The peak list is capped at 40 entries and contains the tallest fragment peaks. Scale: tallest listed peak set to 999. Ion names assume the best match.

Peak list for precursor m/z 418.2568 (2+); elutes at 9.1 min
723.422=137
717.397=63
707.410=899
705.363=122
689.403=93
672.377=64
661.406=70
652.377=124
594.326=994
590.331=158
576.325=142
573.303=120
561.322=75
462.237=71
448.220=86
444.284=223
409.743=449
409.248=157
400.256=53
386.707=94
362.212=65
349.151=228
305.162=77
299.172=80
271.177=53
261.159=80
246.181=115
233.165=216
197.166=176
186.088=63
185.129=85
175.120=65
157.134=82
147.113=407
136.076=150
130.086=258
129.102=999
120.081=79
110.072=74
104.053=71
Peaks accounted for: y1+ +K 147.113; y2+ +V 246.181; y3+ +Y 409.248; y5+ +GQ 594.326; y6+ +I 707.410; b5+ 590.331; b6+ +V 689.403; y1-H2O+ 129.102; y1-NH3+ 130.086; b5-NH3+ 573.303; b6-NH3+ 672.377; a6+ 661.406; parent-NH3++ 409.743; internal-GQ 186.088; internal-IGQ 299.172; internal-GQY 349.151; internal-GQYV 448.220; internal-IGQY 462.237; Y immonium 136.076
Putative peptide: KIGQYVK (99%)
Mods: none; Explained intensity: 72%; Backbone bonds with an ion: 5 of 6; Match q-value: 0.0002

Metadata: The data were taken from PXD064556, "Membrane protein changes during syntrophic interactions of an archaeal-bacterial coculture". Species listed for the study: Nitratidesulfovibrio vulgaris str. Hildenborough and Methanococcus maripaludis S2. Recorded for this sample: treatment: monoculture; material: whole cells; medium: CCMA medium, anaerobic, 37 °C; time: stationary phase. The digestion used trypsin. Acquisition details: instrument Orbitrap Exploris 480, fragmentation HCD.